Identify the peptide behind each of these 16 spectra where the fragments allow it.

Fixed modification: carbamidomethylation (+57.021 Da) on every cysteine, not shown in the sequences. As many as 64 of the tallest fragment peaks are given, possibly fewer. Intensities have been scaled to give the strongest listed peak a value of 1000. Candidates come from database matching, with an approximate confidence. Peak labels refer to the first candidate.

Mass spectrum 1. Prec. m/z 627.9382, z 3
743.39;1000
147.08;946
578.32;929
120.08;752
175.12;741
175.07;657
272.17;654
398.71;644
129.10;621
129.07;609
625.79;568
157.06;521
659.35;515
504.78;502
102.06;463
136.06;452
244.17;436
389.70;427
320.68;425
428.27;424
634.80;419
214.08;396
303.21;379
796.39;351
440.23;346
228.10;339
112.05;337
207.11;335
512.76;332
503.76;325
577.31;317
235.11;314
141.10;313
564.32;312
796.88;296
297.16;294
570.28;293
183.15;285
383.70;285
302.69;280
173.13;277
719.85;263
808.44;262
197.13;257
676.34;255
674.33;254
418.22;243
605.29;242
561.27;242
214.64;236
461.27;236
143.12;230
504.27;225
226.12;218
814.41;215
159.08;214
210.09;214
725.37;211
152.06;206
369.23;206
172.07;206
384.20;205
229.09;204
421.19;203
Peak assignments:
  102.06 E immonium
  147.08 a2
  157.06 b2-H2O
  175.07 b2
  175.12 y1
  214.08 b3-H2O
  214.64 y3++
  229.09 int. GNG
  272.17 y2
  320.68 y5++
  398.71 y7-H3PO4++
  428.27 y3
  512.76 y9-H3PO4++
  570.28 y10-H3PO4++
  634.80 y11-H3PO4++
  719.85 y13-H3PO4++
Top candidate: SSGNGLEDLDSS[Phospho]PDRPR
Confidence: 0.85
Other candidates: SSGNGLEDLDS[Phospho]SPDRPR - 0.15

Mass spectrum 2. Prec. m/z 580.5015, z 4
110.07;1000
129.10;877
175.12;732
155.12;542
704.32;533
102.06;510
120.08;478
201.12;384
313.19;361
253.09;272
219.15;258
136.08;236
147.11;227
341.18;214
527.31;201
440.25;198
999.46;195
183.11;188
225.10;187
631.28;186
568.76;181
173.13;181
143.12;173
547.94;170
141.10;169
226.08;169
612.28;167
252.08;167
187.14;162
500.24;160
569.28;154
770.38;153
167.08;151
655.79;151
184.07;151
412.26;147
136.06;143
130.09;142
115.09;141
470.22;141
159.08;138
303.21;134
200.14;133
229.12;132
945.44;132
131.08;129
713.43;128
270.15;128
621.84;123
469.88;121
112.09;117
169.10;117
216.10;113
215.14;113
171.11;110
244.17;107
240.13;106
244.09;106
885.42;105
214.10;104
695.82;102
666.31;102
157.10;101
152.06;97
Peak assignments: no ion series assigned
Top candidate: not identified

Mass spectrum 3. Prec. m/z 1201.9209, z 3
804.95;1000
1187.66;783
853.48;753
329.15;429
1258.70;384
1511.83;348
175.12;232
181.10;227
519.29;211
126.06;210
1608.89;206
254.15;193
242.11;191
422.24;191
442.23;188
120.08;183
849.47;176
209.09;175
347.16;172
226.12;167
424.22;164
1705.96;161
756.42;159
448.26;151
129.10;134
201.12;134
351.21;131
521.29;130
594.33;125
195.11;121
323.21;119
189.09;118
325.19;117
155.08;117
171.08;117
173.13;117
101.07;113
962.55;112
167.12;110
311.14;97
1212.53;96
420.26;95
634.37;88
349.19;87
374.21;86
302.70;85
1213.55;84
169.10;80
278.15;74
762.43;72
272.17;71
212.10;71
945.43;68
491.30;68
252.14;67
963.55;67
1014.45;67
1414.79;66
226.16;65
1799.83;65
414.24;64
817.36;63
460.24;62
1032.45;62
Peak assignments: no ion series assigned
Top candidate: no confident match

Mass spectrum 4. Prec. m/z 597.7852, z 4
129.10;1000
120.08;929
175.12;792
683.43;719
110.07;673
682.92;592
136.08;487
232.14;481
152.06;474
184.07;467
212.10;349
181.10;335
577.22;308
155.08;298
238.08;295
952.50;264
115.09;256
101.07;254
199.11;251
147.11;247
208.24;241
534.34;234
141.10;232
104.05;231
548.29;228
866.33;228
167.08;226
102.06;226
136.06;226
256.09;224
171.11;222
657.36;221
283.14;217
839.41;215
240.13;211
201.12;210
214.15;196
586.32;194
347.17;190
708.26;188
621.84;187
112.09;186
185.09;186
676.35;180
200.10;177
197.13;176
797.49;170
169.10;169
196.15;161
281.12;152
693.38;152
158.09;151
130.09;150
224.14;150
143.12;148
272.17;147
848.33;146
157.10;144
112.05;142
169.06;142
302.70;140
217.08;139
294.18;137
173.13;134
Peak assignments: no ion series assigned
Top candidate: no reliable match

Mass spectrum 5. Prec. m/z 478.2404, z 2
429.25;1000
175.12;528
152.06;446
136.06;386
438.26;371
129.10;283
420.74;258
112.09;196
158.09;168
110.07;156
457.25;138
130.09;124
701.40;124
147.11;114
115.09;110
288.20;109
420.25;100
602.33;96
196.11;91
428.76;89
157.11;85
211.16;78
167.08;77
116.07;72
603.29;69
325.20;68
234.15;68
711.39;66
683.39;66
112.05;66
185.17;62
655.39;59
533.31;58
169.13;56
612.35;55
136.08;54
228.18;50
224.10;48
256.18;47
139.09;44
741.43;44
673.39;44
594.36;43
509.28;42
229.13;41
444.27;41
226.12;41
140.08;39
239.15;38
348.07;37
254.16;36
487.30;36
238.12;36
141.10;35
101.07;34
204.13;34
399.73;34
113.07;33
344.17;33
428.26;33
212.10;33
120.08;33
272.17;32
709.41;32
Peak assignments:
  112.09 R-NH3 immonium
  157.11 y1-H2O
  158.09 y1-NH3
  175.12 y1
  228.18 a2
  229.13 y2-NH3
  239.15 b2-NH3
  256.18 b2
  325.20 b3-H3PO4
  429.25 p-H3PO4++
  533.31 y5
  602.33 y6-H3PO4
  612.35 b6-H3PO4
  683.39 b7-H3PO4
  701.40 y7-H3PO4
Top candidate: RVS[Phospho]ISSAR
Confidence: 0.95
Other candidates: nothing close

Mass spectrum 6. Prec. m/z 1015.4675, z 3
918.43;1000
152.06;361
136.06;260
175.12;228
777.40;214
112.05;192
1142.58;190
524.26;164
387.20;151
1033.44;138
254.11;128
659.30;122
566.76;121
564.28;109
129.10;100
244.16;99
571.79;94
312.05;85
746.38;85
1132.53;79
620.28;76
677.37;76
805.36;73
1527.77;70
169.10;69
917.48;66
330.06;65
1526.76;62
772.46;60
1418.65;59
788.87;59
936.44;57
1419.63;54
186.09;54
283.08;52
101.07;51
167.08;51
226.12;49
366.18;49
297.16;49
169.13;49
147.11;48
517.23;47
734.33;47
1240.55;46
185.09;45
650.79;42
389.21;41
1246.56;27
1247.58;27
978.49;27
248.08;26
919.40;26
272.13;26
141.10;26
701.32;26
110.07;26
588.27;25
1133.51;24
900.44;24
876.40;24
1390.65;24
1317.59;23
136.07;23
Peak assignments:
  101.07 Q immonium
  110.07 H immonium
  136.07 Y immonium
  141.10 int. PA-CO
  167.08 int. PS-H2O
  169.10 int. PA
  175.12 y1
  185.09 int. PS
  186.09 int. GQ
  254.11 int. PSS-H2O
  272.13 int. PSS
  297.16 int. PAQ
  387.20 y3
  389.21 y7++
  517.23 b10++
  524.26 y4
  566.76 b11++
  571.79 y11-H3PO4++
  620.28 b5
  650.79 b13-NH3++
  659.30 b13++
  701.32 b14-NH3++
  734.33 b6
  777.40 y7
  805.36 b7
  919.40 b9
  1033.44 b10
  1132.53 b11
  1133.51 b22++
  1142.58 y11-H3PO4
  1240.55 y11
  1246.56 b12
  1247.58 b12 M+1
  1317.59 b13
  1390.65 a14
  1418.65 b14
  1419.63 b14 M+1
  1526.76 y15-H3PO4
  1527.77 y15-H3PO4 M+1
Top candidate: RGQYDNAGGNVNATPSSLPAQS[Phospho]PGVHPDR picked at isotope +2
Confidence: 0.99
Other candidates: nothing close

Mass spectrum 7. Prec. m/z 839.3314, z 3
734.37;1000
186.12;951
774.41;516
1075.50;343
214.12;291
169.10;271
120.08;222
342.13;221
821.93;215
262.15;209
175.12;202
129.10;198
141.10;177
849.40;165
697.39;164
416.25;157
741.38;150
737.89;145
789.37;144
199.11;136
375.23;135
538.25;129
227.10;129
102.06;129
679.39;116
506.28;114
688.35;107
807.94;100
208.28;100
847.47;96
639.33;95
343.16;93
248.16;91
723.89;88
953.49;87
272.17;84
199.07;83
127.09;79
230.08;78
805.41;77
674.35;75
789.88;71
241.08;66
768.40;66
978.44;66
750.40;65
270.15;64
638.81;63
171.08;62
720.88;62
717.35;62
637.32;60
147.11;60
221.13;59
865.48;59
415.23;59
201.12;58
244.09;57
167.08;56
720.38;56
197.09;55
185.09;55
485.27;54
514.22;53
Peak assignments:
  102.06 E immonium
  175.12 y1
  186.12 a2
  197.09 b2-NH3
  199.11 int. EP-CO
  201.12 int. LS
  214.12 b2
  227.10 int. EP
  230.08 int. DN
  244.09 int. NE
  262.15 y2
  342.13 int. PED
  343.16 b3
  375.23 y3
  506.28 y4
  538.25 y9++
  637.32 y5
  717.35 y6-NH3
  734.37 y6
  849.40 y7
  978.44 y8
  1075.50 y9
Top candidate: NVEEDNESDLS[Phospho]EPEDPMMLSR
Confidence: 0.75
Other candidates: NVEEDNES[Phospho]DLSEPEDPMMLSR - 0.25

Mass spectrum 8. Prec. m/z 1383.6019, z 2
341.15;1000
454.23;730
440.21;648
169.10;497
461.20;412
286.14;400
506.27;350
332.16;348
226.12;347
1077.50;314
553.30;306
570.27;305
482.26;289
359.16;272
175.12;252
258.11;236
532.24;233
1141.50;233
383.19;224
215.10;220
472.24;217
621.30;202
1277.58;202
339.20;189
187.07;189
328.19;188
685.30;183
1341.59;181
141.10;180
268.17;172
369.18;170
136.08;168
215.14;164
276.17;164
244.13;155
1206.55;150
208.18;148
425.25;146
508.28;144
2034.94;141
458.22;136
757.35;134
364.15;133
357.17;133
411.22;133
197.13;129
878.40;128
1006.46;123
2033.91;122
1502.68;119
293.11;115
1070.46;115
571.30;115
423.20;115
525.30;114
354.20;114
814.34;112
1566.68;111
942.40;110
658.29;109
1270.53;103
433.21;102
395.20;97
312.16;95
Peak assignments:
  136.08 Y immonium
  175.12 y1
  215.10 b2
  226.12 int. AAT-H2O
  244.13 int. AAT
  258.11 int. DAA
  276.17 y2
  286.14 b3
  332.16 int. PAY
  357.17 b4
  359.16 int. DAAT
  364.15 int. AYE
  423.20 y3
  440.21 b5-H2O
  458.22 b5
  461.20 int. PAYE
  506.27 y4-CH4SO
  532.24 int. PAYEA
  553.30 b6-H2O
  570.27 y4
  571.30 b6
  621.30 y5-CH4SO
  685.30 y5
  814.34 y6
  878.40 y7-CH4SO
  942.40 y7
  1006.46 y8-CH4SO
  1070.46 y8
  1077.50 y9-CH4SO
  1141.50 y9
  1206.55 y10-CH4SO
  1270.53 y10
  1277.58 y11-CH4SO
  1341.59 y11
  1566.68 y14-H3PO4
Top candidate: VDAATLPAYEAGS[Phospho]VAEAQQEDFM[Oxidation]TR
Confidence: 0.95
Other candidates: nothing close

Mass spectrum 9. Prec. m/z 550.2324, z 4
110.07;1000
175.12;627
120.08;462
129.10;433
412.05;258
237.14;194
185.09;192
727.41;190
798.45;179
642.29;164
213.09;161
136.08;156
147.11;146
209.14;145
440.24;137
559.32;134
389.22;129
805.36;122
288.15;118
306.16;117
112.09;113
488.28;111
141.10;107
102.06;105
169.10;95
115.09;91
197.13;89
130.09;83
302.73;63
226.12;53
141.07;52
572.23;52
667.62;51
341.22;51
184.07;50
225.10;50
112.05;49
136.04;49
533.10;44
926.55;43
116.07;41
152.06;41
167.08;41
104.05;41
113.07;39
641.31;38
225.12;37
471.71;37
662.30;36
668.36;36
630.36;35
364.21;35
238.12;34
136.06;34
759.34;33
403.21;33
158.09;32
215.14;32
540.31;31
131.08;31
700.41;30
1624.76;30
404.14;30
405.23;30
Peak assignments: no ion series assigned
Top candidate: none found

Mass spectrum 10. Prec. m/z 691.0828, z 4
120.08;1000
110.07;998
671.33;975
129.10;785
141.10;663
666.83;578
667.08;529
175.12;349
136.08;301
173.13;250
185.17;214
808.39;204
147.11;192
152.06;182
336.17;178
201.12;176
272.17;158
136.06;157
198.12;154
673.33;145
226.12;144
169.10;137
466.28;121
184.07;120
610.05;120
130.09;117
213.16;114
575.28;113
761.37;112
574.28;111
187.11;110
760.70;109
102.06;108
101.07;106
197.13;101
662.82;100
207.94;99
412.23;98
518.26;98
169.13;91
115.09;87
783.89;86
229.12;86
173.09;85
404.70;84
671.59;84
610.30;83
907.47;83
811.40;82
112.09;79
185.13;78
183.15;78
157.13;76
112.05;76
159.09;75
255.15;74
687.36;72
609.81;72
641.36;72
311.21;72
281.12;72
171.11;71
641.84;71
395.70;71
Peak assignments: no ion series assigned
Top candidate: unassigned

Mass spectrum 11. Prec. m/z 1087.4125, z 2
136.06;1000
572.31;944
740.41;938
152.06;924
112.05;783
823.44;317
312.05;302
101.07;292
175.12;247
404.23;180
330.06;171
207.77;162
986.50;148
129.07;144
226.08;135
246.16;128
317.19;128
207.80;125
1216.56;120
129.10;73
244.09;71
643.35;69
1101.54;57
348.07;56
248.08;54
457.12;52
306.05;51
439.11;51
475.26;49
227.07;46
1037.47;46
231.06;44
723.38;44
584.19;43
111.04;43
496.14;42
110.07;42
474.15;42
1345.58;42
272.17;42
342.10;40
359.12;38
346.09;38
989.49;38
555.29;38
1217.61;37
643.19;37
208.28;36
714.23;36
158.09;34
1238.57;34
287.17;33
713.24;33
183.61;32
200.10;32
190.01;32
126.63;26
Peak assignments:
  101.07 a2
  129.07 b2
  158.09 y1-NH3
  175.12 y1
  200.10 int. AQ
  231.06 int. DD
  244.09 int. QD
  246.16 y2
  317.19 y3
  346.09 int. DDD
  359.12 int. QDD
  404.23 y4
  474.15 int. QDDD
  475.26 y5
  555.29 y6-NH3
  572.31 y6
  584.19 b6-H2O
  643.35 y7
  713.24 b7-H2O
  714.23 b7-NH3
  723.38 y8-NH3
  740.41 y8
  823.44 y9-H3PO4
  986.50 y10-H3PO4
  1101.54 y11-H3PO4
  1216.56 y12-H3PO4
Top candidate: GAQDDDEEDDYT[Phospho]PAPASAAR
Confidence: 0.98
Other candidates: nothing close

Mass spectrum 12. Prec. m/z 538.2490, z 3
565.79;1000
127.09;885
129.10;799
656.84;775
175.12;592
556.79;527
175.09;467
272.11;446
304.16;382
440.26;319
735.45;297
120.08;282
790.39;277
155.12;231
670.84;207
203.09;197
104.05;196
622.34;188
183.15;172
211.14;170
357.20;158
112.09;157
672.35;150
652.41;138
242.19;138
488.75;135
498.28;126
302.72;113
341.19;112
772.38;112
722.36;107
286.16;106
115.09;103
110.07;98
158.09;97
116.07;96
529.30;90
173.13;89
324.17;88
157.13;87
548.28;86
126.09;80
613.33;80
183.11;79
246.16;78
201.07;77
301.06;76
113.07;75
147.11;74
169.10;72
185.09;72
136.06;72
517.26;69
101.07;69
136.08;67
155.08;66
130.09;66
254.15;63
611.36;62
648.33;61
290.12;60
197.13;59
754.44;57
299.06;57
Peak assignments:
  104.05 M immonium
  112.09 R-NH3 immonium
  127.09 int. PG-CO
  155.08 int. PG
  158.09 y1-NH3
  175.09 a2
  175.12 y1
  183.15 int. LP-CO
  185.09 int. PS
  203.09 b2
  211.14 int. LP
  246.16 y2
  272.11 b3-H3PO4
  290.12 int. AMS
  341.19 int. PSR
  517.26 y10++
  556.79 y11-H2O++
  565.79 y11++
  613.33 y12-H2O++
  622.34 y12++
  656.84 y13-H3PO4++
  722.36 y14-H3PO4++
  772.38 y8-H2O
  790.39 y8
Top candidate: AMS[Phospho]LPSRPGTAMSAR
Confidence: 0.80
Other candidates: AMSLPS[Phospho]RPGTAMSAR - 0.10

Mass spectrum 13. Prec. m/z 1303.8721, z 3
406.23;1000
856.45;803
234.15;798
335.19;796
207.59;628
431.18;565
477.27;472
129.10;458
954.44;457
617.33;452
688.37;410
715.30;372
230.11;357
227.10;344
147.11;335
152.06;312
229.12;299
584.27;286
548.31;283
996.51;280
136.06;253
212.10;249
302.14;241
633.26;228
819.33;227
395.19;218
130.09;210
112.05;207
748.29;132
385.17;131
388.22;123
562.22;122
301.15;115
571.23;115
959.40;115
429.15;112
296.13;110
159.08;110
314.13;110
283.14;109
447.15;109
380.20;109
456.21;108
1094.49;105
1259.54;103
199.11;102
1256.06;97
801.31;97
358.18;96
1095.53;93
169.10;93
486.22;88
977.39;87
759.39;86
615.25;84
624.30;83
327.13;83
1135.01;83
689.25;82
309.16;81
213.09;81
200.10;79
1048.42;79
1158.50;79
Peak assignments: no ion series assigned
Top candidate: no confident match

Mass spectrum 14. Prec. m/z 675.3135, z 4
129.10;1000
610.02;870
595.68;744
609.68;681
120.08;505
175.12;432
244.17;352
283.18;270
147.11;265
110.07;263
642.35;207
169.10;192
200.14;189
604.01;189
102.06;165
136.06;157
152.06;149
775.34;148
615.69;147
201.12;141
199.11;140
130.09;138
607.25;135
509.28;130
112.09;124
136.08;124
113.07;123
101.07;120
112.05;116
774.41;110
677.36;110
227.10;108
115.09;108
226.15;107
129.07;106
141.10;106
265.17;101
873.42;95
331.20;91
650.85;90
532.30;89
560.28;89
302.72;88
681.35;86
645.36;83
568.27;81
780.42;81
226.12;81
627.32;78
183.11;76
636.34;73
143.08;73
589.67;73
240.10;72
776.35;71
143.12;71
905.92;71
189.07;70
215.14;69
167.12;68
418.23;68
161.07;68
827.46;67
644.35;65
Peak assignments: no ion series assigned
Top candidate: unassigned

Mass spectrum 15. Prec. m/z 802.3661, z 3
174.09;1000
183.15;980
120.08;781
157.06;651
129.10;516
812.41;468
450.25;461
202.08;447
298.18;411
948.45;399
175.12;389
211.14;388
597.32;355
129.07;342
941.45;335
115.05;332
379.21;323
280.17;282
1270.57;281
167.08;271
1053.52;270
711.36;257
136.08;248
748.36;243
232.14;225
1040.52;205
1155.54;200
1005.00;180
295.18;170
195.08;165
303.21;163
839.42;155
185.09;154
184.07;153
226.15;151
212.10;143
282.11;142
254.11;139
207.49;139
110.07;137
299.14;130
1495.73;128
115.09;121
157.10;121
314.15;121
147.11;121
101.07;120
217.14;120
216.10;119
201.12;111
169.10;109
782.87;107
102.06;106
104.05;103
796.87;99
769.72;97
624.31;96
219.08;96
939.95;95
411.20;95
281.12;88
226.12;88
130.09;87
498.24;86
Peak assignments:
  102.06 E immonium
  104.05 M immonium
  120.08 F immonium
  157.10 int. SP-CO
  167.08 int. SP-H2O
  174.09 a2
  175.12 y1
  183.15 int. PL-CO
  184.07 b2-H2O
  185.09 int. SP
  201.12 int. LS
  202.08 b2
  211.14 int. PL
  216.10 int. TN
  219.08 int. SM
  226.15 int. PK
  232.14 y2
  280.17 int. SPL-H2O
  281.12 b3-H2O
  282.11 b3-NH3
  298.18 int. SPL
  299.14 b3
  379.21 y3
  450.25 y4
  597.32 y5
  711.36 y6
  748.36 y13++
  782.87 y14-H3PO4++
  812.41 y7
  839.42 y15-H3PO4++
  941.45 y8
  948.45 y17-H3PO4++
  1005.00 y18-H3PO4++
  1040.52 y9
  1053.52 y19-H3PO4++
  1155.54 y10
  1270.57 y11
  1495.73 y13
Top candidate: NSPLSMLS[Phospho]PKDDVETNFAFGR
Confidence: 0.99
Other candidates: nothing close

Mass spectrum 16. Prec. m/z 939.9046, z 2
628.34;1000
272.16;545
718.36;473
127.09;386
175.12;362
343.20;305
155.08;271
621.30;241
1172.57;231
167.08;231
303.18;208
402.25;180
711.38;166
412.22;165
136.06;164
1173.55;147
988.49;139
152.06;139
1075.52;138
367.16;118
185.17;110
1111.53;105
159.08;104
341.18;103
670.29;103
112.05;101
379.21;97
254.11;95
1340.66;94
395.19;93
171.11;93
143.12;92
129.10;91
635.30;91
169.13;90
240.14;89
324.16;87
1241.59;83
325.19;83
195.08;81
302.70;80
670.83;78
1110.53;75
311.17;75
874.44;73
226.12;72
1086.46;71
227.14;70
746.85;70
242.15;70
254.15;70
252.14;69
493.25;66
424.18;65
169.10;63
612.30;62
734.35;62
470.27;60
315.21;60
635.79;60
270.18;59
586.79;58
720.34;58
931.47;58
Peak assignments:
  143.12 int. GI-CO
  159.08 b2
  171.11 int. GI
  175.12 y1
  242.15 int. GIA
  254.15 b3-H2O
  272.16 b3
  303.18 y2
  315.21 a4
  325.19 b4-H2O
  343.20 b4
  402.25 y3
  586.79 y11-H3PO4++
  628.34 y5
  670.29 y12-H3PO4++
  711.38 y6-H3PO4
  874.44 y7-H3PO4
  931.47 y8-H3PO4
  988.49 y9-H3PO4
  1075.52 y10-H3PO4
  1086.46 y9
  1172.57 y11-H3PO4
Top candidate: TGIAVS[Phospho]PSGGYT[Phospho]PEVQR
Confidence: 0.99
Other candidates: nothing close

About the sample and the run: The sample is from Neurospora crassa. Mycelia lysed, reduced, alkylated, trypsin digested, C18 desalted; 200 µg peptides enriched for phosphopeptides by Fe3+-NTA IMAC; label-free LC-MS/MS on Q Exactive (HF) for global and phospho-proteome.